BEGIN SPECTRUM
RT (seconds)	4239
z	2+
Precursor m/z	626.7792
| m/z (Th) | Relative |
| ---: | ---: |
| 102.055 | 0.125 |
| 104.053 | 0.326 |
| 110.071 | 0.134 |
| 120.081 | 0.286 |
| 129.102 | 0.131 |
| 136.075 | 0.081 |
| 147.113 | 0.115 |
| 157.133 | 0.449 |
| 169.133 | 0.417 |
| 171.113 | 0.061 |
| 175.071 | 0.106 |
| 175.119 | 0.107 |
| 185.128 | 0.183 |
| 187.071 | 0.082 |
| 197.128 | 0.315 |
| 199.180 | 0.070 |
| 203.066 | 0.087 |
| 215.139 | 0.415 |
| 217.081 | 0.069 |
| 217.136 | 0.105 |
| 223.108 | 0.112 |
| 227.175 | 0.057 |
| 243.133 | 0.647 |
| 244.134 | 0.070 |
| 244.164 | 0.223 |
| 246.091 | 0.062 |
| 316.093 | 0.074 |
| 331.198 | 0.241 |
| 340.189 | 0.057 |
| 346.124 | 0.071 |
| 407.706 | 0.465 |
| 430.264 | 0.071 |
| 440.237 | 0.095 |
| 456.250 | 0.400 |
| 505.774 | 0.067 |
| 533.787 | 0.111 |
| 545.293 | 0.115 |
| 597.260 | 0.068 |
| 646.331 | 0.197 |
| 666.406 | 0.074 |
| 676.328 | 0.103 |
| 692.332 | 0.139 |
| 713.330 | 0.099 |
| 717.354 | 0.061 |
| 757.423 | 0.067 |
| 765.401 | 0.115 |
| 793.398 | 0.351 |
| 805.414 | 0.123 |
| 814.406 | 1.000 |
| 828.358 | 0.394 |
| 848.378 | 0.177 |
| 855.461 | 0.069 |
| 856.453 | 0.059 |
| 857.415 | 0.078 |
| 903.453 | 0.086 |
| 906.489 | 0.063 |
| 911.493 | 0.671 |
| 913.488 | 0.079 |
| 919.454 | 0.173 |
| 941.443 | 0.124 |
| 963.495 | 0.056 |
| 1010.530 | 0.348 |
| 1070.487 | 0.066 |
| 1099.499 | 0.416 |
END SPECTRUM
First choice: DSMNLM(+15.99)DVSPK (99%)
Elemental formula: C50H85N13O20S2; Error: -2.9 ppm; Backbone bonds with an ion: 9 of 10; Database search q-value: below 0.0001; Observed mass: 1251.544 Da; Order not fixed by the main ion series: D1-S2
What each peak is: M immonium = 104.05 | y1-18 = 129.10 | y1 = 147.11 | a2 = 175.07 | b2 = 203.07 | y2 = 244.16 | b3-18 = 316.09 | y3 = 331.20 | y4 = 430.26 | y5 = 545.29 | y6 = 692.33 | y7 = 805.41 | y8-64 = 855.46 | y8 = 919.45
Likely interfering peptide: LEPVPGIEEGGR/2 at m/z 626.83, with y1 = 175.12 | b2 = 243.13 | b3 = 340.19 | y7 = 717.35 | y8 = 814.41 | y10 = 1010.53

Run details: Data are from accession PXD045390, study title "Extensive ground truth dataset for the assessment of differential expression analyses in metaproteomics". The protein sample was treated with trypsin for digestion. Mass spectrometer Orbitrap Exploris 480, fragmentation HCD.